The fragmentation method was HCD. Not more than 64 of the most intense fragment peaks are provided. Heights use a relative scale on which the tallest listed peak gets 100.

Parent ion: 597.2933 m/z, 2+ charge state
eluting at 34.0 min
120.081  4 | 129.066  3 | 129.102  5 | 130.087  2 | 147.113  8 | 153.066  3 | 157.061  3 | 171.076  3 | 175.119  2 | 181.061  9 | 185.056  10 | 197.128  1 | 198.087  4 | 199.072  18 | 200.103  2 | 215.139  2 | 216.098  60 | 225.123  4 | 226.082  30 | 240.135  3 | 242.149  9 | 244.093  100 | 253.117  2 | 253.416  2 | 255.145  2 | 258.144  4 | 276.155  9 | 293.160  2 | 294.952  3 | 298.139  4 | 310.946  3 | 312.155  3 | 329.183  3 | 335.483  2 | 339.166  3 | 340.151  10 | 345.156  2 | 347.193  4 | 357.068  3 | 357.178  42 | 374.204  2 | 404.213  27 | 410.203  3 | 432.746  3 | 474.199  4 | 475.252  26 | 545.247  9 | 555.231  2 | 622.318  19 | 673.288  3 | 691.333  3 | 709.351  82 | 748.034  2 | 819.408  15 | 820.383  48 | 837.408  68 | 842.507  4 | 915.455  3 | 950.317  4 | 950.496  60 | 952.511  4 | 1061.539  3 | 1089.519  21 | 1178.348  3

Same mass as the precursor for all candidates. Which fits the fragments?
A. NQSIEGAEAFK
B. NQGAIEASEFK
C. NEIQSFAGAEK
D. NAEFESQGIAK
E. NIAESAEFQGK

Option C.

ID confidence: 99%
Interpreted peaks:
120.081 → imm. F
129.066 → internal AG
129.102 → y1-H2O
130.087 → y1-NH3
147.113 → y1
200.103 → internal AGA
216.098 → a2
226.082 → b2-H2O
242.149 → internal IQ
244.093 → b2
258.144 → y2-H2O
276.155 → y2
329.183 → a3
339.166 → b3-H2O
340.151 → b3-NH3
347.193 → y3
357.178 → b3
404.213 → y4
410.203 → y8-H2O 2+
475.252 → y5
622.318 → y6
691.333 → y7-H2O
709.351 → y7
819.408 → y8-H2O
820.383 → y8-NH3
837.408 → y8
950.496 → y9
1061.539 → y10-H2O